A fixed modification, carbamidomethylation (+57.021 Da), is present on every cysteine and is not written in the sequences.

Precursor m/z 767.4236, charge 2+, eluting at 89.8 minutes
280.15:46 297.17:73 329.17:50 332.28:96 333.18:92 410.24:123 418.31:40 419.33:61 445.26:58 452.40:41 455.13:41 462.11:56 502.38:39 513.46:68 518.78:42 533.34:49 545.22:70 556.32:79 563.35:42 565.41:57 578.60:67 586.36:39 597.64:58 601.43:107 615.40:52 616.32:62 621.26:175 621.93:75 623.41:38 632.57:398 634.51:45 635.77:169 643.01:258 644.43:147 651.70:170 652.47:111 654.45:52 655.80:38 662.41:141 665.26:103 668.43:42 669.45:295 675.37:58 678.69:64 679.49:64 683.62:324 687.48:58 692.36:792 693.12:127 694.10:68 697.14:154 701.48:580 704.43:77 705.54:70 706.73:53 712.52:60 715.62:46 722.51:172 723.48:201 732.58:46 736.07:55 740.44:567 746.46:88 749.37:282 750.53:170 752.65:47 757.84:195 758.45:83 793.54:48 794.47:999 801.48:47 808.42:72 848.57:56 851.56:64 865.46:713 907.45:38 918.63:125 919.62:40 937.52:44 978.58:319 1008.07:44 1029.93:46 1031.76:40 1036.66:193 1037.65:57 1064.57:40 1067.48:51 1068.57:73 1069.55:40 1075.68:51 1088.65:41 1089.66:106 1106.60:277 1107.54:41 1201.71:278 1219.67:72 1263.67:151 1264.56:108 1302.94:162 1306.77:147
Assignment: NISIQLAPHNITVN (prob. 0.99)
Mods: none; Elemental formula: C67H112N20O21; Calculated mass: 1532.8311 Da; Precursor mass error: +1.0 ppm; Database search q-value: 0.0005; Protein match: NADPH-dependent reductase BacG (bacG, P39644); Residues: 167-180; Taxon: Bacillus subtilis; Cleavage: one end was not made by the enzyme; Order not shown by the fragments: N1-I2, P8-I11, T12-N14
Ions assigned:
- b3-H2O, 297.17
- y3, 333.18
- b4-H2O, 410.24
- b5, 556.32
- b11(2+) or y11-H2O(2+), 601.43
- b6, 669.45
- b13(2+) or y13-H2O(2+), 701.48
- a7, 712.52
- b7-H2O, 722.51
- b7-NH3, 723.48
- b7, 740.44
- precursor-H2O(2+), 758.45
- y7, 794.47
- y8, 865.46
- y9, 978.58
- y10-NH3, 1089.66
- y10, 1106.60
- y10 13C, 1107.54
- b11, 1201.71
- y11, 1219.67
- y12, 1306.77

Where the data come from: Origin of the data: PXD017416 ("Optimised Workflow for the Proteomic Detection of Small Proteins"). The sample comes from Bacillus subtilis subsp. subtilis str. 168. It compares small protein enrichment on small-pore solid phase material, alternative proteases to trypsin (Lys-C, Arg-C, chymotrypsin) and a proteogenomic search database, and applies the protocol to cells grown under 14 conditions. Experimental condition: strain: 168 trp+; material: cells; extract: trypsin digest; method: LTQ Orbitrap Elite, CID. Proteins were cut into peptides with trypsin. Fragmentation by CID. Fragment m/z values are accurate only to about 0.5.